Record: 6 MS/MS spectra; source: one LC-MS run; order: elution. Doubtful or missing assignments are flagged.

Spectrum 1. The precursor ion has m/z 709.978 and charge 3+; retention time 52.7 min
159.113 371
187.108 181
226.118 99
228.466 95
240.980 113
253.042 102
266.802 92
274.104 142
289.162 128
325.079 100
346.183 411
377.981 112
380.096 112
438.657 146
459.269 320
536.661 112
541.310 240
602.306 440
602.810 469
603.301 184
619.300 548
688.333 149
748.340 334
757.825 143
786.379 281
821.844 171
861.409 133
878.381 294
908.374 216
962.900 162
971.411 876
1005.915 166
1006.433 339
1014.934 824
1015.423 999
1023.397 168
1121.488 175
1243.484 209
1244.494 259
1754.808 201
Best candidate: VSGELQRN[Deamidated]GYDC[Carbamidomethyl]EC[Carbamidomethyl]LGGGR (highly likely)
Modifications: deamidation on N8, carbamidomethylation on C12 and carbamidomethylation on C14
What each peak is:
159.113 371 a2+
187.108 181 b2+
226.118 99 b3-H2O+
228.466 95 ?
240.980 113 ?
253.042 102 ?
266.802 92 ?
274.104 142 internal SGE
289.162 128 y3+
325.079 100 ?
346.183 411 y4+
377.981 112 ?
380.096 112 ?
438.657 146 ?
459.269 320 y5+
536.661 112 ?
541.310 240 ?
602.306 440 ?
602.810 469 ?
603.301 184 ?
619.300 548 y6+
688.333 149 ?
748.340 334 y7+
757.825 143 ?
786.379 281 ?
821.844 171 y14++
861.409 133 ?
878.381 294 y15++
908.374 216 y8+
962.900 162 y17-NH3++
971.411 876 y17++
1005.915 166 y18-H2O++
1006.433 339 ?
1014.934 824 y18++
1015.423 999 ?
1023.397 168 y9+
1121.488 175 ?
1243.484 209 y11+
1244.494 259 y11+ isotope
1754.808 201 ?

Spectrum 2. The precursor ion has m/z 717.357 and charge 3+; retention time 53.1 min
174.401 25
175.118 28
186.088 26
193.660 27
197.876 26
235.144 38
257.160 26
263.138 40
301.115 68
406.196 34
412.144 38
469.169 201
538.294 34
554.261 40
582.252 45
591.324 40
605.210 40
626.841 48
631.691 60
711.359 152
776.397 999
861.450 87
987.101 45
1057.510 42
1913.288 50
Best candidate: QGDQGIP[Oxidation]GEAGAP[Oxidation]GLVGPRGER (less likely)
What each peak is:
174.401 25 ?
175.118 28 y1+
186.088 26 b2+
193.660 27 ?
197.876 26 ?
235.144 38 ?
257.160 26 ?
263.138 40 ?
301.115 68 b3+
406.196 34 ?
412.144 38 b4-NH3+
469.169 201 b5-NH3+
538.294 34 ?
554.261 40 ?
582.252 45 b6-NH3+
591.324 40 y12++
605.210 40 ?
626.841 48 y13++
631.691 60 ?
711.359 152 prec-H2O+++
776.397 999 y16++
861.450 87 y18++
987.101 45 ?
1057.510 42 ?
1913.288 50 ?

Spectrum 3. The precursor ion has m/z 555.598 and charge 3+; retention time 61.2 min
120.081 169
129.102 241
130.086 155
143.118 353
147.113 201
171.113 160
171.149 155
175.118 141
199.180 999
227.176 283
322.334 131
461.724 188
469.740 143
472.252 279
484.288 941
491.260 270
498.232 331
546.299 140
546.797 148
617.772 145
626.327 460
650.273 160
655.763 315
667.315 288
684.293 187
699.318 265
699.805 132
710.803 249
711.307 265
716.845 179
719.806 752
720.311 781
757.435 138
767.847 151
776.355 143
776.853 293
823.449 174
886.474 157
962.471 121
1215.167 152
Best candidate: LIASVADDEAAVPNNK plus a calcium ion in place of two protons (+37.947 Da), site not determined (about even)
What each peak is:
120.081 169 ?
129.102 241 y1-H2O+
130.086 155 y1-NH3+
143.118 353 ?
147.113 201 y1+
171.113 160 ?
171.149 155 ?
175.118 141 ?
199.180 999 a2+
227.176 283 b2+
322.334 131 ?
461.724 188 ?
469.740 143 ?
472.252 279 y4+
484.288 941 ?
491.260 270 ?
498.232 331 ?
546.299 140 ?
546.797 148 ?
617.772 145 ?
626.327 460 ?
650.273 160 ?
655.763 315 ?
667.315 288 ?
684.293 187 y13++
699.318 265 ?
699.805 132 ?
710.803 249 y14-H2O++
711.307 265 y14-H2O++ isotope
716.845 179 ?
719.806 752 y14++
720.311 781 y14++ isotope
757.435 138 ?
767.847 151 y15-NH3++
776.355 143 y15++
776.853 293 ?
823.449 174 ?
886.474 157 ?
962.471 121 ?
1215.167 152 ?

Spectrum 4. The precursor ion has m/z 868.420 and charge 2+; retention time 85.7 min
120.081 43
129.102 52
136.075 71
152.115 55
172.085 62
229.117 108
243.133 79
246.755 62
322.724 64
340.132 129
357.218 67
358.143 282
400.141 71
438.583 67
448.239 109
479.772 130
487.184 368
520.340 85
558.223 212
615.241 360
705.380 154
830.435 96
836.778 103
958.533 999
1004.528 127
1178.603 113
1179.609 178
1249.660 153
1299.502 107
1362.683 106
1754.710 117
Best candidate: C[Pyro-carbamidomethyl]TIEAGYPGVLSSRDK (about even)
What each peak is:
120.081 43 ?
129.102 52 y1-H2O+
136.075 71 imm. Y
152.115 55 ?
172.085 62 ?
229.117 108 ?
243.133 79 internal IE
246.755 62 ?
322.724 64 ?
340.132 129 b3-H2O+
357.218 67 ?
358.143 282 b3+
400.141 71 ?
438.583 67 ?
448.239 109 ?
479.772 130 y9++
487.184 368 b4+
520.340 85 ?
558.223 212 b5+
615.241 360 b6+
705.380 154 y6+
830.435 96 ?
836.778 103 ?
958.533 999 y9+
1004.528 127 ?
1178.603 113 y11+
1179.609 178 ?
1249.660 153 y12+
1299.502 107 ?
1362.683 106 ?
1754.710 117 ?

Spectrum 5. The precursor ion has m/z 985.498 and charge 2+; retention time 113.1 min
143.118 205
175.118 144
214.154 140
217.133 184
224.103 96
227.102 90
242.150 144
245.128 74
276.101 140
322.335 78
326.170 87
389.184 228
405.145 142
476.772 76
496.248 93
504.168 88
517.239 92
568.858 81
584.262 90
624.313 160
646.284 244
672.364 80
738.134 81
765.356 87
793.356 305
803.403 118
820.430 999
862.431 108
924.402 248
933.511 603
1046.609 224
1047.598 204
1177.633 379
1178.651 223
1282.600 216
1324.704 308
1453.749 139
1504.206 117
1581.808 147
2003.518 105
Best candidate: [Carbamidomethyl]-LAM[Oxidation]QEFMILPVGASSFR (more likely than not)
What each peak is:
143.118 205 a1+
175.118 144 y1+
214.154 140 a2+
217.133 184 ?
224.103 96 ?
227.102 90 ?
242.150 144 b2+
245.128 74 ?
276.101 140 internal M[Oxidation]Q
322.335 78 ?
326.170 87 ?
389.184 228 b3+
405.145 142 internal M[Oxidation]QE
476.772 76 ?
496.248 93 y4+
504.168 88 ?
517.239 92 b4+
568.858 81 ?
584.262 90 ?
624.313 160 y6+
646.284 244 b5+
672.364 80 ?
738.134 81 ?
765.356 87 a6+
793.356 305 b6+
803.403 118 y8-NH3+
820.430 999 y8+
862.431 108 ?
924.402 248 b7+
933.511 603 y9+
1046.609 224 y10+
1047.598 204 ?
1177.633 379 y11+
1178.651 223 ?
1282.600 216 ?
1324.704 308 y12+
1453.749 139 y13+
1504.206 117 ?
1581.808 147 y14+
2003.518 105 ?

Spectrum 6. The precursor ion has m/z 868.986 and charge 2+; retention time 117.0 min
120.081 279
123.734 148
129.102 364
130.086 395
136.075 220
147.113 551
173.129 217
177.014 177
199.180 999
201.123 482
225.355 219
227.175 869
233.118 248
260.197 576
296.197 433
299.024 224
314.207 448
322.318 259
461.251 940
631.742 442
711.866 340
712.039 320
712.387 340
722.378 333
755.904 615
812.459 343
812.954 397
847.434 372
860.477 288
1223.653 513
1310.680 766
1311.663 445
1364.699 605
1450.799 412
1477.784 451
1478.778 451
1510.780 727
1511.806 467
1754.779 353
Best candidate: ILSISADIETIGEILK and a sodium ion in place of a proton (+21.982 Da), position not fixed by the fragments (highly likely)
What each peak is:
120.081 279 ?
123.734 148 ?
129.102 364 y1-H2O+
130.086 395 y1-NH3+
136.075 220 ?
147.113 551 y1+
173.129 217 internal LS-CO
177.014 177 ?
199.180 999 a2+
201.123 482 internal LS
225.355 219 ?
227.175 869 b2+
233.118 248 ?
260.197 576 y2+
296.197 433 b3-H2O+
299.024 224 ?
314.207 448 b3+
322.318 259 ?
461.251 940 ?
631.742 442 ?
711.866 340 ?
712.039 320 ?
712.387 340 y13++
722.378 333 b7+
755.904 615 y14++
812.459 343 y15++
812.954 397 y15++ isotope
847.434 372 ?
860.477 288 prec-NH3++
1223.653 513 y11+
1310.680 766 y12+
1311.663 445 ?
1364.699 605 b13+
1450.799 412 ?
1477.784 451 b14+
1478.778 451 b14+ isotope
1510.780 727 y14+
1511.806 467 ?
1754.779 353 ?

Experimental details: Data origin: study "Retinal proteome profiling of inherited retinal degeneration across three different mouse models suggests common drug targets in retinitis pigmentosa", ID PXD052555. The sample was sourced from Mus musculus. Recorded for this sample: material: retina; genotype: Pde6b rd10 homozygous; health: retinitis pigmentosa model; time: postnatal day 38; setting: dark rearing to postnatal day 28, then cyclic light rearing for 9 days; sex: male. Enzyme: trypsin. Peptides were fragmented with HCD and the spectra were recorded on Q Exactive.